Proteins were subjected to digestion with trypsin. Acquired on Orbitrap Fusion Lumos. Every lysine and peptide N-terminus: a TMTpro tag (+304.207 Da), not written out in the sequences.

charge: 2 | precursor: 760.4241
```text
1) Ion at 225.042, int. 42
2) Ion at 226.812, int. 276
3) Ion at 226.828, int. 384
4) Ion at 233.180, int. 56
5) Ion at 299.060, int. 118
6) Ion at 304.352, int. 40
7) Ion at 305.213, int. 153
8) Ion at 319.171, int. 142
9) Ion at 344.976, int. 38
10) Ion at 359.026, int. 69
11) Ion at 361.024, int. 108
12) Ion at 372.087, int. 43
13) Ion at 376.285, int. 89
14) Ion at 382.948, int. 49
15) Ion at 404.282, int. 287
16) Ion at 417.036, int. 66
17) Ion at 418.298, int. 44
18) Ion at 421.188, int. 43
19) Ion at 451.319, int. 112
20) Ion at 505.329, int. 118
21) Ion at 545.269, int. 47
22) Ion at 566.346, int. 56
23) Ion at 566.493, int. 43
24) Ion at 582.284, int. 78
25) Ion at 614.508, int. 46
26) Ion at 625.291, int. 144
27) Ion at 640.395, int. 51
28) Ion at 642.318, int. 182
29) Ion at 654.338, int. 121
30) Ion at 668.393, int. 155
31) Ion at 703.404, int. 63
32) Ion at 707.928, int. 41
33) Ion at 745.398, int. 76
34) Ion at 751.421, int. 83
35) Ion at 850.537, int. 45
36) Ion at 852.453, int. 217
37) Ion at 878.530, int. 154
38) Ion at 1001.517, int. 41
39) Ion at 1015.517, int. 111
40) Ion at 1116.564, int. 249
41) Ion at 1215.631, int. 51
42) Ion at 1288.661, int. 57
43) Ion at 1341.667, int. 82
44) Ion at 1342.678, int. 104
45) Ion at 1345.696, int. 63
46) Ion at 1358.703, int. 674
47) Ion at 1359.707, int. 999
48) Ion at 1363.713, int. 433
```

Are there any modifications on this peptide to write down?
None to report.

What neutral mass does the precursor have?
Take the m/z, subtract 1.00728, multiply what remains by 2, and you get 1518.834 Da.

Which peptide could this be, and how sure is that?
VTYPLPPEGSR
Conf.: confident
Alternatives: -

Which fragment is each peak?
305.213 whole tag
319.171 y3
376.285 a1
404.282 b1
505.329 b2
545.269 y5
625.291 y6-NH3
640.395 a3
642.318 y6
668.393 b3
751.421 precursor-H2O++
850.537 a5
852.453 y8
878.530 b5
1015.517 y9
1116.564 y10

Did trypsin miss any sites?
Zero.

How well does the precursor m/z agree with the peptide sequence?
The calculated m/z comes out at 760.4256, for an error of -2.0 ppm.